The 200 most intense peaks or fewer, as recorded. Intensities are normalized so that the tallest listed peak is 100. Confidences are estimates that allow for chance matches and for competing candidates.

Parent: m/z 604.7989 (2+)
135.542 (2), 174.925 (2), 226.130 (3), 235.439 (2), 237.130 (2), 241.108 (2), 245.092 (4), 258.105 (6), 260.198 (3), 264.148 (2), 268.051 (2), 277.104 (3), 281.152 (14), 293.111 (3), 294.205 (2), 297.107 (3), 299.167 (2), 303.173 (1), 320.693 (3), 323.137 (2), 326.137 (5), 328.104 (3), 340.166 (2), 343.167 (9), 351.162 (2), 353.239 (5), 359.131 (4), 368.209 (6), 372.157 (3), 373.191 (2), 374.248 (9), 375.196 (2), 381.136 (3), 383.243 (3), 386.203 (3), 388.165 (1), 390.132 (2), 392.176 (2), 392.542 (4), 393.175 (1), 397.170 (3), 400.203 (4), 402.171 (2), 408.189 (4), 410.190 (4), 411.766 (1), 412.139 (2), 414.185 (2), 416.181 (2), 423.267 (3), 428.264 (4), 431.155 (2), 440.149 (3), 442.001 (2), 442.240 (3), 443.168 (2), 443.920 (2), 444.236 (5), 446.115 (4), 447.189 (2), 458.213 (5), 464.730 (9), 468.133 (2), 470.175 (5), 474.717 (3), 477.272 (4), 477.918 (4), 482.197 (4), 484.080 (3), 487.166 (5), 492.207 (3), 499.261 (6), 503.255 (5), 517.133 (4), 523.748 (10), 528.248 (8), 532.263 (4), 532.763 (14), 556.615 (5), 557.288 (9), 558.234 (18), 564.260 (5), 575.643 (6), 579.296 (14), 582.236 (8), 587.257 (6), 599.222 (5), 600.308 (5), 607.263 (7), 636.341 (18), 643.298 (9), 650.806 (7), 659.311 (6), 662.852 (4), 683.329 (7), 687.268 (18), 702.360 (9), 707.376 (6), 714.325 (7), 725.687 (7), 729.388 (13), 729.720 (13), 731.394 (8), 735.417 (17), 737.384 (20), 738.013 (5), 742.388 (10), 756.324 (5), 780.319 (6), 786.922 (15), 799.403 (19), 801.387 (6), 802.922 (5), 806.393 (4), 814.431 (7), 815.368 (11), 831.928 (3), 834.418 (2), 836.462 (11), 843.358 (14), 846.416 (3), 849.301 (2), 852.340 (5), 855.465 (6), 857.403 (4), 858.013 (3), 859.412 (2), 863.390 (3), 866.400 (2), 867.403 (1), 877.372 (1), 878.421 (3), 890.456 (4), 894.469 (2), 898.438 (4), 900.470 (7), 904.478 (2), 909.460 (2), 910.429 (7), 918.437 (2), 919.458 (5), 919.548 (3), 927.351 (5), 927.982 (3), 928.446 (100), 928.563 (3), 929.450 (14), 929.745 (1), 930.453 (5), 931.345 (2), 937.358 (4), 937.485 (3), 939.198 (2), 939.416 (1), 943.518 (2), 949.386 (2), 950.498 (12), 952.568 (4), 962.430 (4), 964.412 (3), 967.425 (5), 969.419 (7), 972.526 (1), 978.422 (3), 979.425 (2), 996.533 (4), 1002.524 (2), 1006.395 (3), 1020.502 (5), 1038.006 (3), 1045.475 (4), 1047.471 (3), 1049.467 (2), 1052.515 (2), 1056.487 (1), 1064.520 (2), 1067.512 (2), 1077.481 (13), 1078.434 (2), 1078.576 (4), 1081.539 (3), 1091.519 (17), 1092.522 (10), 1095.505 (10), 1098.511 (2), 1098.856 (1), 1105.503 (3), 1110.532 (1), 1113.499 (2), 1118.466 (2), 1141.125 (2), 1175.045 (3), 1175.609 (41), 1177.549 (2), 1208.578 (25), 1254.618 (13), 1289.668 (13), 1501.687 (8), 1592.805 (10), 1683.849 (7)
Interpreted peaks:
- GAE internal, 258.105
- y2, 281.152
- WGD internal, 359.131
- y3-H2O, 392.176
- b8 2+, 400.203
- y3, 410.190
- b3, 428.264
- b9 2+, 464.730
- b5, 600.308
- b8, 799.403
- b9-H2O, 910.429
- b9, 928.446
- b9 isotope, 929.450
- b9 2nd isotope, 930.453
- y9-H2O, 949.386
- y9, 967.425
- y10-H2O, 1077.481
- b10, 1091.519
- b10 isotope, 1092.522
- y10, 1095.505
Plausible peptides:
  IKWGDAGAEYV, probability 0.99
Elemental formula: C56H81N13O17 | Theoretical neutral mass: 1207.5873 Da | Error: -3.4 ppm | Share of listed intensity explained: 22% | Backbone bonds with an ion: 7 of 10 | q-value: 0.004 | Source protein: Glyceraldehyde-3-phosphate dehydrogenase (GAPDH, P04406) | Position in protein: 85-95 | Precursor neutral mass: 1207.583 Da

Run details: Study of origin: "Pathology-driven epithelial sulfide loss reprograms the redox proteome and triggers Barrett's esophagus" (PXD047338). In terms of species, the sample is from Homo sapiens. Sample details: material: esophageal biopsy. Peptides were produced with trypsin as the protease. Measurements were performed with timsTOF Pro 2 as the instrument.